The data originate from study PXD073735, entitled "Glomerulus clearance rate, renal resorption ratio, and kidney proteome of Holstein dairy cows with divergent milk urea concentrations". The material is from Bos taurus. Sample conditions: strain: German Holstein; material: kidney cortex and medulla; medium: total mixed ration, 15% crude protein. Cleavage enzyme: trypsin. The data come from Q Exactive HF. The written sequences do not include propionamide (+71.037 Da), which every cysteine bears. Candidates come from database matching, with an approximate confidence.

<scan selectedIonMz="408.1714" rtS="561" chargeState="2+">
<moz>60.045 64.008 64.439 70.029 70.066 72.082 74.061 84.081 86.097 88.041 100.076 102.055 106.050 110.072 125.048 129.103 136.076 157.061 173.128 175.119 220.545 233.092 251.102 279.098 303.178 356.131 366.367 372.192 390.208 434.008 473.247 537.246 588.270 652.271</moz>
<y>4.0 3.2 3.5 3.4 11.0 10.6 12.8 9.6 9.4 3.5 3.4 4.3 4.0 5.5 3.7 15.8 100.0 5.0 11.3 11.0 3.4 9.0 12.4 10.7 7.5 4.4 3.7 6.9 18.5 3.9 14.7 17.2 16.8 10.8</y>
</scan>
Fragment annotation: y1+ +R = 175.119; y6+ = 652.271; b2+ +YS = 251.102; y6-CH4SO+ = 588.270; b2-H2O+ = 233.092; Imm-S = 60.045; Imm-Y = 136.076
Possible sequences: {"YSADGM(+15.99)R": "strong, 90%"}
Mods: oxidation on M6
Monoisotopic mass: 814.3280 Da
Error: +0.4 ppm
Backbone bonds with an ion: 3 of 6
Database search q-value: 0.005
Precursor neutral mass: 814.328 Da
Stretches of unproven order: A3-M6